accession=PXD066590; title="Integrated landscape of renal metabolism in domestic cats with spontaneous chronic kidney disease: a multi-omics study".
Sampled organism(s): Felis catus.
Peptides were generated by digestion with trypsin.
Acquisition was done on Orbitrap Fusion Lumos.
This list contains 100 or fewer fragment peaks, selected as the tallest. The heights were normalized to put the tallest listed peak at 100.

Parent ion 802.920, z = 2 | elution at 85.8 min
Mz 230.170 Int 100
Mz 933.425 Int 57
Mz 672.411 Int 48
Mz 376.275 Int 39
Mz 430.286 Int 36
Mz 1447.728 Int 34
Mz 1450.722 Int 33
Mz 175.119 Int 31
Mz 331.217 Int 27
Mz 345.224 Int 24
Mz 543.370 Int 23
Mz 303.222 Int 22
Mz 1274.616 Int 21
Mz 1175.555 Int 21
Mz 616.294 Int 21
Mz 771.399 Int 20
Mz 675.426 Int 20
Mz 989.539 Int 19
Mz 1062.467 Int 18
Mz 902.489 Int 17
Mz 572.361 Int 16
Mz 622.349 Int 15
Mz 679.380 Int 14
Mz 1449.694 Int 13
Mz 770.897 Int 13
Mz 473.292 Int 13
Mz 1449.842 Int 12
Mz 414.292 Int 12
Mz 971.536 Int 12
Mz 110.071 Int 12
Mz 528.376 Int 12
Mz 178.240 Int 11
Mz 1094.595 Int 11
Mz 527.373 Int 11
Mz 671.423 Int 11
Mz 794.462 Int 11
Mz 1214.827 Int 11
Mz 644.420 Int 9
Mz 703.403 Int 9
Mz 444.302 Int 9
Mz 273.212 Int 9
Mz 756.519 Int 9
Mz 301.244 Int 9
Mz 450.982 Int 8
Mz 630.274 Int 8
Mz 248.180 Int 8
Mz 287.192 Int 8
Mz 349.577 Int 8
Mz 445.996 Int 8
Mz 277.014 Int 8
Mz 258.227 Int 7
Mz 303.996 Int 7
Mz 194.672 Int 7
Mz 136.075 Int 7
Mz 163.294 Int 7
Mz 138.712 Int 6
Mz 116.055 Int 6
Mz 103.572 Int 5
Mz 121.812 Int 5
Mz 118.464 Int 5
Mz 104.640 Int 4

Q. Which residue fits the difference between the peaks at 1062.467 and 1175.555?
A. A gap of 113.088 fits leucine or isoleucine (L/I), residue mass 113.084.

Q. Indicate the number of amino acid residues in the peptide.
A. 12 residues.

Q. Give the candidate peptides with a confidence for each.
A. [TMT6plex]-TVIEPMAC[Carbamidomethyl]EGLR
Estimated confidence: very high

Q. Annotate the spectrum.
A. 175.119 y1, 345.224 y3, 933.425 y8, 1062.467 y9, 1175.555 y10, 1274.616 y11, 331.217 b1, 430.286 b2, 543.370 b3, 672.411 b4, 971.536 b7, 303.222 a1, 644.420 a4, 230.170 whole tag

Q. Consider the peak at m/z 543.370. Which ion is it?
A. mz=543.370; ion=b3; description=the first 3 residues (TVI), charge 1+

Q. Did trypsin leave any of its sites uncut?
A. No missed sites.

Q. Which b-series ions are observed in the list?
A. b1, b2, b3, b4 and b7.